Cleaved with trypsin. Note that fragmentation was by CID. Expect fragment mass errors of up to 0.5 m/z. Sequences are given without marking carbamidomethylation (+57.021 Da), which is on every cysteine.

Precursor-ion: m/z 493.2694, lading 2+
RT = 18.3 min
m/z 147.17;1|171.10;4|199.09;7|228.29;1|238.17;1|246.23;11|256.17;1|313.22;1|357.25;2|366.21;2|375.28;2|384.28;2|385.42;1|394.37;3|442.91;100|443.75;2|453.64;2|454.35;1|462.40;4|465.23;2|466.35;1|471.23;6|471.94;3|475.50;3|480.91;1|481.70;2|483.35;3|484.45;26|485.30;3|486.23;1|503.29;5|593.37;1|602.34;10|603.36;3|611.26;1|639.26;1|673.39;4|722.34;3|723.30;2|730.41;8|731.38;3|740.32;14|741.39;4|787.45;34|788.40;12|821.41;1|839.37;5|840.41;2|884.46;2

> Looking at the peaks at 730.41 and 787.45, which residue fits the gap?
For a gap of 57.04, the match is glycine (G), with residue mass 57.02.

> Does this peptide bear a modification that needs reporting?
No, none to report.

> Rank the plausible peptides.
1. TPGGAVQEVK - confident, 99%

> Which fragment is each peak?
171.10 a2
199.09 b2
246.23 y2
366.21 b5-H2O
375.28 y3
384.28 b5
394.37 y8++
442.91 y9++
465.23 b6-H2O
483.35 b6
484.45 precursor-H2O++
503.29 y4
602.34 y5
603.36 y5 isotope
673.39 y6
722.34 b8-H2O
730.41 y7
731.38 y7 isotope
740.32 b8
741.39 b8 isotope
787.45 y8
788.40 y8 isotope
839.37 b9
840.41 b9 isotope
884.46 y9

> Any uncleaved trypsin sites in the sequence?
None.

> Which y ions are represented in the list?
y2, y3, y4, y5, y6, y7, y8 and y9.

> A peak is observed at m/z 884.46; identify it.
For m/z 884.46, the assignment is y9: the last 9 residues (PGGAVQEVK), charge 1+.

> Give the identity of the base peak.
Ion: y9++. m/z: 442.91. Corresponds to the last 9 residues (PGGAVQEVK), charge 2+.